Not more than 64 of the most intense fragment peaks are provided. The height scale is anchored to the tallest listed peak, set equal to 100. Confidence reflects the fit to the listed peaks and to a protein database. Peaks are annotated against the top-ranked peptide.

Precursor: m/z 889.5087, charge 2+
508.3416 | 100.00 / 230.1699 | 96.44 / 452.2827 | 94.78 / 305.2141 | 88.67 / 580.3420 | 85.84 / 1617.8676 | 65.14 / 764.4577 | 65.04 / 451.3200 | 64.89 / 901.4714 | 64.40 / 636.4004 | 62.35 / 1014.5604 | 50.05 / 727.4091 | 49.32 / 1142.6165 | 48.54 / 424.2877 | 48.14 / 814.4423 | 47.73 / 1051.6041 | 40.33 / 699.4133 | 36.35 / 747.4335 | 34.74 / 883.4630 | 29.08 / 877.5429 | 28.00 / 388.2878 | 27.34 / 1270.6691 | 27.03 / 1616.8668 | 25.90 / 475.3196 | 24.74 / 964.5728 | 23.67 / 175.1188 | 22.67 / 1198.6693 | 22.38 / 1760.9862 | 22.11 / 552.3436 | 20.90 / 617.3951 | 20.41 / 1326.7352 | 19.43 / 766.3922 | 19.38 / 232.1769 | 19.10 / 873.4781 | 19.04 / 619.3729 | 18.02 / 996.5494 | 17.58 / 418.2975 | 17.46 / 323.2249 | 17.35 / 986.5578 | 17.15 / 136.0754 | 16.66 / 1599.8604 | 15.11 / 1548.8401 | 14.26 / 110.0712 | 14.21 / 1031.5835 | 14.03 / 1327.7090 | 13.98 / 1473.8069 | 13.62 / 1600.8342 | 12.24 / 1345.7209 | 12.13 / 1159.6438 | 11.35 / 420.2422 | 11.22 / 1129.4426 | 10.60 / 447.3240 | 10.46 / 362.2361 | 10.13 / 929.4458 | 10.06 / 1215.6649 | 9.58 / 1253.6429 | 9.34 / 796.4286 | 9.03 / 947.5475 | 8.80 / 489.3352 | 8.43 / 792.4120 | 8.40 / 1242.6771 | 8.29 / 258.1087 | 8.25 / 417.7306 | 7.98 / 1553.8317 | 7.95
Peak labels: tag ion at 305.21 | a1 at 424.29 | y1 at 451.32 | b1 at 452.28 | y2 at 508.34 | a2 at 552.34 | b2 at 580.34 | y3-17 at 619.37 | y3 at 636.40 | a3 at 699.41 | b3 at 727.41 | y4-17 at 747.43 | y4 at 764.46 | b4-18 at 796.43 | b4 at 814.44 | a5 at 873.48 | y5 at 877.54 | b5-18 at 883.46 | b5 at 901.47 | y6-17 at 947.55 | y6 at 964.57 | a6 at 986.56 | b6-18 at 996.55 | b6 at 1014.56 | y7 at 1051.60 | b7 at 1142.62 | y8 at 1198.67 | a8 at 1242.68 | b8-17 at 1253.64 | b8 at 1270.67 | y9 at 1326.74
Ranked matches: {"(+304.21)-FQFSSLQQGK(+304.21)": "99%"}
PTMs: a TMTpro tag on the N-terminus and a TMTpro tag on K10
Elemental formula: C69[13C]14H130N16[15N]4O22
Precursor mass error: +0.5 ppm
Share of listed intensity explained: 67%
Species: Mus musculus
Stretches of unproven order: none

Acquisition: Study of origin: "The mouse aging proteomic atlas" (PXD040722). The sample comes from Mus musculus. The sample: strain: C57BL/6J; genotype: wild type; mixed in run: ages 6, 15, 24 and 30 months. The digestion used trypsin. The mass spectrometer used for acquisition was Orbitrap Fusion Lumos.